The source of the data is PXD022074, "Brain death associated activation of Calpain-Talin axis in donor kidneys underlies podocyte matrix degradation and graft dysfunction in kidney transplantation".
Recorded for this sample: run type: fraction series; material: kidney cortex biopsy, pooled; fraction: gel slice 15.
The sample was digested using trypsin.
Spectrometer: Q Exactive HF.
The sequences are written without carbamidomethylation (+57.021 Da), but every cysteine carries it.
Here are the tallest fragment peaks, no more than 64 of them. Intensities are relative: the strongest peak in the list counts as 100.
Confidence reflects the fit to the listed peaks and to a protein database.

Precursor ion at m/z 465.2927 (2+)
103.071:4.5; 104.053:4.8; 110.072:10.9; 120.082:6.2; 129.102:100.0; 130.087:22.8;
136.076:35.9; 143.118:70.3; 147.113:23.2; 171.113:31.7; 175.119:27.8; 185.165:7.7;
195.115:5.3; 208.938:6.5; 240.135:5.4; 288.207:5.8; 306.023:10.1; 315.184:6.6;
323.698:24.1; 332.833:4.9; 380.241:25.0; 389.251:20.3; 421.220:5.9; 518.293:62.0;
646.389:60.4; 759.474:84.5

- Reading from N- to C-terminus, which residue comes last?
  Arginine, written R.

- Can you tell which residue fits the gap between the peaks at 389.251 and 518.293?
  The match is glutamate (E): gap 129.042, residue mass 129.043.

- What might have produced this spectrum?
  1. AVLKETLR - 0.99

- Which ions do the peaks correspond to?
  143.118 = a2, 171.113 = b2, 175.119 = y1, 315.184 = y5-NH3++, 323.698 = y5++, 380.241 = y6++, 389.251 = y3, 518.293 = y4, 646.389 = y5, 759.474 = y6

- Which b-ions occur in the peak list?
  b2.

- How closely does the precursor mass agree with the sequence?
  Expected m/z 465.2926; deviation +0.3 ppm.

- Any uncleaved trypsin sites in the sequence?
  Total missed: 1 (after K4).

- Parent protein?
  Sterol 26-hydroxylase, mitochondrial (CYP27A1, Q02318), residues 388 to 395.